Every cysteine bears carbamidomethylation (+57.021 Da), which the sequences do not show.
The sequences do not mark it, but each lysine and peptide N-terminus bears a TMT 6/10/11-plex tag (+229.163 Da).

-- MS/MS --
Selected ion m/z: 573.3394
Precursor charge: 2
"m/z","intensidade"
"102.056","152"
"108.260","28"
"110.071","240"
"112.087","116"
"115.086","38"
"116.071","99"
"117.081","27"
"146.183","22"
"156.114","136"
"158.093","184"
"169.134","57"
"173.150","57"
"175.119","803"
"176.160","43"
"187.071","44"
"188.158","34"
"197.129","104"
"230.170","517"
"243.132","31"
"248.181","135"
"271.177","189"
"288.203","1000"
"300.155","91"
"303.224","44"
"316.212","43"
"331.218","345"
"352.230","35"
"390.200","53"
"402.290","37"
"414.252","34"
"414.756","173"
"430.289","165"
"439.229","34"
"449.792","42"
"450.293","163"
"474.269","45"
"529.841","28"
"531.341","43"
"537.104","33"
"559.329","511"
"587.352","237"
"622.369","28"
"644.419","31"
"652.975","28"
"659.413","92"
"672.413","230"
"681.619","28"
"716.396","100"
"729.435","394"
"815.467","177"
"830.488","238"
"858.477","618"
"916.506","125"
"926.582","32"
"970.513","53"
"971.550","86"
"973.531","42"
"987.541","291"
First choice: TVELGELR (0.99)
Mods: only the fixed ones
Elemental formula: C47[13C]4H89N12[15N]O16
Mass error: -1.1 ppm
Share of listed intensity explained: 72%
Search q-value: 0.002
Protein: Cyclin-G-associated kinase (GAK, O14976)
Residues: 32-39
Termini: one end was not made by the enzyme
Residues the ladder does not order: none
Fragment annotation: 175.119 is y1+, 288.203 is y2+, 474.269 is y4+, 587.352 is y5+, 716.396 is y6+, 815.467 is y7+, 331.218 is b1+, 430.289 is b2+, 559.329 is b3+, 672.413 is b4+, 729.435 is b5+, 858.477 is b6+, 158.093 is y1-NH3+, 271.177 is y2-NH3+, 303.224 is a1+, 402.290 is a2+, 644.419 is a4+, 830.488 is a6+, 187.071 is int GE, 243.132 is int EL, 300.155 is int ELG, 102.056 is Imm-E, 112.087 is Imm-R-NH3, 230.170 is tag ion

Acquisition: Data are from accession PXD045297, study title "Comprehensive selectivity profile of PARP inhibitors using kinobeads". The sample was sourced from Homo sapiens. Lysate mix (HEK293, K-562, placenta, HepG2) incubated with kinobeads and inhibitor dose series (30 uM start, 5-fold dilution); TMT labelled, no offline fractionation, Orbitrap LC-MS/MS. The sample: material: lysate mix of HEK293, K-562, HepG2 cells and placenta; method: kinobeads pull-down, TMT labelled. The protease here was trypsin.